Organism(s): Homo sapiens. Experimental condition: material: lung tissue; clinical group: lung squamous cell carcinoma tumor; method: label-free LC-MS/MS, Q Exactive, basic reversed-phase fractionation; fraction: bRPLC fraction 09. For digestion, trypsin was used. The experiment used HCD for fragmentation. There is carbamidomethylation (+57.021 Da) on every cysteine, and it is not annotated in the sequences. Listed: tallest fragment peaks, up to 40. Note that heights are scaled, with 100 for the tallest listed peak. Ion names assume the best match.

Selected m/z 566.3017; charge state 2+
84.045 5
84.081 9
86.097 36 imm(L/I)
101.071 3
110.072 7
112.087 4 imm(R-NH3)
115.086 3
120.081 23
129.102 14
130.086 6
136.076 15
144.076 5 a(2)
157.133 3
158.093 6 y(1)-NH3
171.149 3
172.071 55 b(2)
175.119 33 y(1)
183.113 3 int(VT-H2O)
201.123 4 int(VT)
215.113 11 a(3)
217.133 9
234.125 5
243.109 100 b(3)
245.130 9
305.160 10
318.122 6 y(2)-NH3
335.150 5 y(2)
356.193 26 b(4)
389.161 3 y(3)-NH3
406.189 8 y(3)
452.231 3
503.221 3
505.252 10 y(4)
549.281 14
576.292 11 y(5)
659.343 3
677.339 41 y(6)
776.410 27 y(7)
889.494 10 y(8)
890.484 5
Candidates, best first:
- [Carbamyl]-GAALVTAVACR [confident, 99%]
Molecular formula: C46H82N16O15S
Intensity explained: 73%
Cleavages seen: 9 of 10
Protein match: Hexokinase-3 (HK3, P52790)
Position in protein: 906-916
Observed mass: 1130.589 Da
Residues whose order the peaks leave open: G1-A2